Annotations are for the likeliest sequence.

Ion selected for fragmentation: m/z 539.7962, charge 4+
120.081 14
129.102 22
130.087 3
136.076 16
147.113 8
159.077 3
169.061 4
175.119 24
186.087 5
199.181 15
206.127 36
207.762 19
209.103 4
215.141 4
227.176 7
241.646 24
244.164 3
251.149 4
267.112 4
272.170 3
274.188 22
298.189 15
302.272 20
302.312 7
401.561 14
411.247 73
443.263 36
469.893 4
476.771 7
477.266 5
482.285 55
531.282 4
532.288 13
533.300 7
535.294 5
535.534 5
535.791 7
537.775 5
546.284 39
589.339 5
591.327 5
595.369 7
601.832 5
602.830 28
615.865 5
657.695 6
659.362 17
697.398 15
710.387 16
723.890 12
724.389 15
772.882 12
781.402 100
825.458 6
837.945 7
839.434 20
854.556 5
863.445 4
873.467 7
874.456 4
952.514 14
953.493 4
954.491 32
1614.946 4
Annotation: b2-NH3+ (169.061), y1+ (175.119), b2+ (186.087), int LL-CO (199.181), y3++ (206.127), int AH (209.103), int LL (227.176), y4++ (241.646), int HL (251.149), y2+ (274.188), y5++ (298.189), y10+++ (401.561), y3+ (411.247), y8++ (476.771), y4+ (482.285), y9++ (533.300), parent-H2O++++ (535.294), parent-NH3++++ (535.534), b9-NH3++ (537.775), b9++ (546.284), y5+ (595.369), y10++ (601.832), b10++ (602.830), y16+++ (657.695), b11++ (659.362), b6+ (697.398), y6+ (710.387), b12++ (723.890), b12++ isotope (724.389), b13-NH3++ (772.882), b13++ (781.402), b7+ (825.458), b14++ (837.945), y7+ (839.434), b15++ (873.467), y8+ (952.514), b8+ (954.491)
Top hit: GQLRLEQEHLLEDIAHVR (very strong)
Modifications: none; Formula: C93H154N30O29; Share of listed intensity explained: 75%; Cleavages seen: 13 of 17; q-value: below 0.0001; Protein match: Neurofilament heavy polypeptide (NEFH, P12036); Protein positions: 165-182; Residues the ladder does not order: G1-Q2, L3-E6

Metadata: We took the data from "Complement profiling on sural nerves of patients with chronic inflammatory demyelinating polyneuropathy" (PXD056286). Sample organism: Homo sapiens. The sample: material: sural nerve. The digest was prepared with trypsin. Data were collected with HCD fragmentation on Q Exactive HF.